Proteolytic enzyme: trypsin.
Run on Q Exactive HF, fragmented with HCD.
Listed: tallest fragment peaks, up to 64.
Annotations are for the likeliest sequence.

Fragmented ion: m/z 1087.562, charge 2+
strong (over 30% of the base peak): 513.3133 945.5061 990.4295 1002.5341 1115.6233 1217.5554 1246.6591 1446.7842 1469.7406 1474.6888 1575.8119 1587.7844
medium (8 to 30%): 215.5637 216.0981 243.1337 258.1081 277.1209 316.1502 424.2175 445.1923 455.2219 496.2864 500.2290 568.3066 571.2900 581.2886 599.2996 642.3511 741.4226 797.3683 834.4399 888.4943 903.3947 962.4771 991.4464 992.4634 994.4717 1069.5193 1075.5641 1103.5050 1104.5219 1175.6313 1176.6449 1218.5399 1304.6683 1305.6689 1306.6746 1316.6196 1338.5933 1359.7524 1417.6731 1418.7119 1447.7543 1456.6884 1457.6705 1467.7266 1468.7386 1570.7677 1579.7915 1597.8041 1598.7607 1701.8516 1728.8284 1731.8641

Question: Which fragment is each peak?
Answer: 243.1337 b_2; 258.1081 int AEG; 316.1502 int VES; 496.2864 y_4-NH3; 500.2290 b_5; 513.3133 y_4; 581.2886 b_6-H2O; 599.2996 b_6; 642.3511 y_5; 741.4226 y_6; 797.3683 b_8-H2O; 888.4943 y_7; 945.5061 y_8; 1002.5341 y_9; 1115.6233 y_10; 1246.6591 y_11; 1359.7524 y_12; 1446.7842 y_13; 1575.8119 y_14

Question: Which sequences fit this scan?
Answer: ELAEGVESIMLGGFVEPQIR, 99%

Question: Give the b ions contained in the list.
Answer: b2, b5 and b6.

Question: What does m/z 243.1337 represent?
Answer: The peak at m/z 243.1337 is assigned to b_2, which represents the first 2 residues (EL), charge 1+.

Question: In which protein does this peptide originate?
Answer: Putative membrane protein (PBR_2390, D8DUB4), residues 825 to 844.